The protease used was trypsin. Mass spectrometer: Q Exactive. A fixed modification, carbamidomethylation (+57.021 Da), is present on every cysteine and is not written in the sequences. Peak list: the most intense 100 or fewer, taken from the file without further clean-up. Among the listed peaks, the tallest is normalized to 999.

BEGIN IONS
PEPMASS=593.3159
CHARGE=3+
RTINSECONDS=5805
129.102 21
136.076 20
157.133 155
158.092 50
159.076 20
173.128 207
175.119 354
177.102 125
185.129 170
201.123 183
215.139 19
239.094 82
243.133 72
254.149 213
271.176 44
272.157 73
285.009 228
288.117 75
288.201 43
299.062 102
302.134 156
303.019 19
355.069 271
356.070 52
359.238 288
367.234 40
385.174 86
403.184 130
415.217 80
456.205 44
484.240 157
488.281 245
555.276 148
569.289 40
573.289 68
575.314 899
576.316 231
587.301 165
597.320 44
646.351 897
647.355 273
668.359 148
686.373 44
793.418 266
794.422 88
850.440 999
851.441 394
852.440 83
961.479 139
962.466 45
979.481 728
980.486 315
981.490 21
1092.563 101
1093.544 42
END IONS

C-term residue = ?
Arginine [R].

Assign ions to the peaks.
ion	m/z
y1	175.119
y2	288.201
y3	359.238
y4	488.281
y5	575.314
y6	646.351
y7	793.418
y8	850.440
y9	979.481
y10	1092.563
b2	185.129
b3	272.157
b6	587.301
b7	686.373
y1-NH3	158.092
y2-NH3	271.176
y9-H2O	961.479
b3-H2O	254.149
b4-H2O	367.234
b6-H2O	569.289
b7-H2O	668.359
a2	157.133
internal AS	159.076
internal SI-CO	173.128
internal SI	201.123
internal IE-CO	215.139
internal IE	243.133
internal ASE	288.117
internal SDV	302.134
internal SISD	403.184
internal ISDV	415.217
y5 isotope	576.316
y6 isotope	647.355
y7 isotope	794.422
y8 isotope	851.441
y8 2nd isotope	852.440
y9 isotope	980.486
y9 2nd isotope	981.490

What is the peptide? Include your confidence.
IASISDVIEGFASEALR
P(correct): 0.99

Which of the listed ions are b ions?
b2, b3, b6 and b7.